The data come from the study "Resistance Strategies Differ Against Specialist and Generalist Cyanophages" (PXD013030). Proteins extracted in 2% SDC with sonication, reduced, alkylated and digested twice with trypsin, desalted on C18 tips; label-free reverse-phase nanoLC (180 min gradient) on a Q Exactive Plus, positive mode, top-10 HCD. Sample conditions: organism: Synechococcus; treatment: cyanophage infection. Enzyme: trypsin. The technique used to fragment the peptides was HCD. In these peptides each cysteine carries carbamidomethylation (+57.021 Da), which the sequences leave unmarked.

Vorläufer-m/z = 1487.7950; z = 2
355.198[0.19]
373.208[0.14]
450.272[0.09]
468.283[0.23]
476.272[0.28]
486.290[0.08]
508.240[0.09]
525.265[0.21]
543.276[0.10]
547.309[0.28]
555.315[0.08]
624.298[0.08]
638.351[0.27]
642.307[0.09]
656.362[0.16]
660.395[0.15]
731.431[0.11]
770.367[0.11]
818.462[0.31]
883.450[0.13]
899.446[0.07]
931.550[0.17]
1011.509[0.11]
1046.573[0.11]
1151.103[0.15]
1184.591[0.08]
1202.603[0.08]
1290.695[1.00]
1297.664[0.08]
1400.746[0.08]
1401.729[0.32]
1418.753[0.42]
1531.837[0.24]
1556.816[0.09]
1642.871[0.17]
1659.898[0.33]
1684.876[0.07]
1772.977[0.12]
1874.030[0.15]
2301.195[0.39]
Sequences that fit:
  SLATLSTPDSQTIQIQPFDISALASIEK	0.99
Mods: none
Chemical formula: C131H216N32O46
Error: +7.0 ppm
Backbone bonds with an ion: 16 of 27
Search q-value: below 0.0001
Residues whose order the peaks leave open: S1-T4, S6-T7, P8-Q11, P17-F18, S25-K28
Matched peaks:
355.198: b(4)-H2O
373.208: b(4)
468.283: b(5)-H2O
476.272: y(4)
486.290: b(5)
547.309: y(5)
555.315: b(6)-H2O
642.307: int PDSQTI
656.362: b(7)-H2O
660.395: y(6)
731.431: y(7)
818.462: y(8)
931.550: y(9)
1046.573: y(10)
1151.103: y(21)++
1184.591: b(12)-H2O
1290.695: y(12)
1297.664: b(13)-H2O
1400.746: y(13)-H2O
1401.729: y(13)-NH3
1418.753: y(13)
1531.837: y(14)
1556.816: b(15)
1642.871: y(15)-NH3
1659.898: y(15)
1684.876: b(16)
1772.977: y(16)
1874.030: y(17)
2301.195: y(21)